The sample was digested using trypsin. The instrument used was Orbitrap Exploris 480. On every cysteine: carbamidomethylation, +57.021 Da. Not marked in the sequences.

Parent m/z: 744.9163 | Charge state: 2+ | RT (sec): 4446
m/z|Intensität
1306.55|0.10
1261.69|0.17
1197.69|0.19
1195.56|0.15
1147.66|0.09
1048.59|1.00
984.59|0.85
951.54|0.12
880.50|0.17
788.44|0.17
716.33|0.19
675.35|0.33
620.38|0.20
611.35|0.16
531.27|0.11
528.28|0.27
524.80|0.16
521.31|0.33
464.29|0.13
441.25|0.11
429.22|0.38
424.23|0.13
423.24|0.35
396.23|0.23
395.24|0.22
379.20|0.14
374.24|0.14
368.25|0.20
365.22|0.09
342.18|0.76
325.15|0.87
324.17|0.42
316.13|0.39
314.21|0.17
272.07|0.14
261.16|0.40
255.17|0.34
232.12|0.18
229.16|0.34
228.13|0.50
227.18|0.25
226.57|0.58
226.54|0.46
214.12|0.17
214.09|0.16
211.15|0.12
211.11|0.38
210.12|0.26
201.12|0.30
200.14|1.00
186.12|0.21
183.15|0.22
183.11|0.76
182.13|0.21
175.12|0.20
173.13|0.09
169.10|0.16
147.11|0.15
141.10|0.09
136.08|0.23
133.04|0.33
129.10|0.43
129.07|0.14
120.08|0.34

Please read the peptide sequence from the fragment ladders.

From precursor m/z 744.9163 and charge 2+, the neutral mass comes to 1487.818 Da.

y series (read from the C-terminus; start 19.018, water plus a proton):
y1 147.11: +128.09 = K
y2 261.16: +114.05 = N
y3 374.24: +113.08 = L/I
y4 521.31: +147.07 = F
y5 620.38: +99.07 = V
y7 880.50: +260.12 = maybe L/I + M(+15.99), or P + Y; order not shown
y8 951.54: +71.04 = A
y9 1048.59: +97.05 = P
y10 1147.66: +99.07 = V
y11 1261.69: +114.03 = N
Difference between MH+ and the last y ion: 227.14 = maybe A + R, or L/I + N, or Q + V; order not shown

b fragments, read from the N-terminus, starting with one proton (1.007):
b2 228.13: +227.12 = maybe A + R, or L/I + N, or Q + V; order not shown
b3 342.18: +114.05 = N
b4 441.25: +99.07 = V

These steps get as far as [227.12 Da]NVPA[260.12 Da]VFLNK, leaving the gaps open. Any L could be I.

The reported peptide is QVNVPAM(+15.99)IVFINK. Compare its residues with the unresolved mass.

227.12 Da is QV, whose residues add up to 227.127.
260.12 Da is M(+15.99)I, whose residues add up to 260.119.
Peptide mass: 1487.817 Da (calculated).

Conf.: almost certain
Peak identities:
y1: 147.11
y2: 261.16
y3: 374.24
y4: 521.31
y5: 620.38
y7: 880.50
y8: 951.54
y9: 1048.59
y9++: 524.80
y10: 1147.66
y11: 1261.69
b2: 228.13
b3: 342.18
b4: 441.25
y1-H2O: 129.10
y9-CH4SO: 984.59
b2-H2O: 210.12
b2-NH3: 211.11
b3-H2O: 324.17
b3-NH3: 325.15
b4-H2O: 423.24
a2: 200.14
PA-CO internal: 141.10
PA internal: 169.10
VN-CO internal: 186.12
VN internal: 214.12
PAM(+15.99) internal: 316.13
PAM(+15.99)I internal: 429.22
PAM(+15.99)IV internal: 528.28
PAM(+15.99)IVF internal: 675.35
F immonium: 120.08